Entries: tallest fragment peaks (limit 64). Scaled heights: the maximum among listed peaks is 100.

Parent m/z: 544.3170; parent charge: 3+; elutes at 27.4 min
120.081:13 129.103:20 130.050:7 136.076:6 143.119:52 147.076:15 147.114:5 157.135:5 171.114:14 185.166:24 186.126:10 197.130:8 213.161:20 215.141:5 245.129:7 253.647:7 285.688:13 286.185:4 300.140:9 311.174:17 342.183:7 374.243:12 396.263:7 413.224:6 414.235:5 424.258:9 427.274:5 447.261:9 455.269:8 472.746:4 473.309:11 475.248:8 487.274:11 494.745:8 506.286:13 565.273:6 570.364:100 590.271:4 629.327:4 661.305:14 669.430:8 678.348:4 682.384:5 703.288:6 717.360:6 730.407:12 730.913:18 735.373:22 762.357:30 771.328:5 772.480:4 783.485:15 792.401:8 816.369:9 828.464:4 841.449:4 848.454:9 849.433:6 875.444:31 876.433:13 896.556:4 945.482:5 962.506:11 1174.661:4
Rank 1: GLTGKDYINVPVNLK, probability 0.90
Mods: none
Elemental formula: C74H123N19O22
Calculated mass: 1629.9090 Da
Intensity explained: 51%
Bonds covered: 9 of 14
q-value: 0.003
Neutral mass: 1629.929 Da
Peptide ends: one end was not made by the enzyme
Peak assignments: 147.114 is y1; 374.243 is y3; 473.309 is y4; 570.364 is y5; 285.688 is y5++; 669.430 is y6; 783.485 is y7; 896.556 is y8; 1174.661 is y10; 730.913 is y13++; 171.114 is b2; 735.373 is b7; 848.454 is b8; 962.506 is b9; 129.103 is y1-H2O; 311.174 is b4-H2O; 717.360 is b7-H2O; 945.482 is b9-NH3; 472.746 is b9-H2O++; 143.119 is a2; 186.126 is int. GK; 197.130 is int. VP; 215.141 is int. LT; 424.258 is int. INVP; 136.076 is Y immonium

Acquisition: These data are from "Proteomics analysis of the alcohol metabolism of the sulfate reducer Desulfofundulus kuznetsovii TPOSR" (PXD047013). Sample: Desulfofundulus sp. TPOSR. Sample conditions: strain: TPOSR (DSM 110707); genome: GCF_011393055.1; material: cells; treatment: methanol (20 mM) as electron donor; time: mid-exponential phase. The protease here was trypsin. Spectra from Orbitrap Exploris 480, fragmentation method HCD.